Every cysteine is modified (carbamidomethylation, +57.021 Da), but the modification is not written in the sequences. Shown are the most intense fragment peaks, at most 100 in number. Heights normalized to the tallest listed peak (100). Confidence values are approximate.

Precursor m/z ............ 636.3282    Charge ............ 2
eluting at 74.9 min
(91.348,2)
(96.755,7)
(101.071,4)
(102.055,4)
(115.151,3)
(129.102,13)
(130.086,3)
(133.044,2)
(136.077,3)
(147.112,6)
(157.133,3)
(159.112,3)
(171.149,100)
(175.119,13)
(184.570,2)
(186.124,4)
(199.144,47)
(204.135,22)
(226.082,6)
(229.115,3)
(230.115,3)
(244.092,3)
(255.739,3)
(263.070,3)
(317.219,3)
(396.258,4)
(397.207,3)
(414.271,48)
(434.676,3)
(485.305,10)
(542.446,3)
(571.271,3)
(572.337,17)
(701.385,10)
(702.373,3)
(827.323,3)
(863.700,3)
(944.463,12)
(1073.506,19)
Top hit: VVENEESAPLGK [near certain]
PTMs: none; Formula: C54H90N14O21; Calculated mass: 1270.6405 Da; Mass error: +1.1 ppm; Intensity explained: 82%; Order not fixed by the main ion series: N4-E5
What each peak is: immonium E 102.055, y1-18 129.102, y1-17 130.086, y1 147.112, a2 171.149, y2-18 186.124, b2 199.144, y2 204.135, int(EN-18) 226.082, int(EN) 244.092, y3 317.219, y4-18 396.258, y4 414.271, y5 485.305, b5 571.271, y6 572.337, y7 701.385, y9 944.463, y10 1073.506

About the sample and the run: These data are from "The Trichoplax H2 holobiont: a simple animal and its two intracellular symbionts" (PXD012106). Origin (species): Trichoplax sp. H2. Digestion was done with trypsin. The spectra come from Q Exactive, and fragmentation was by HCD.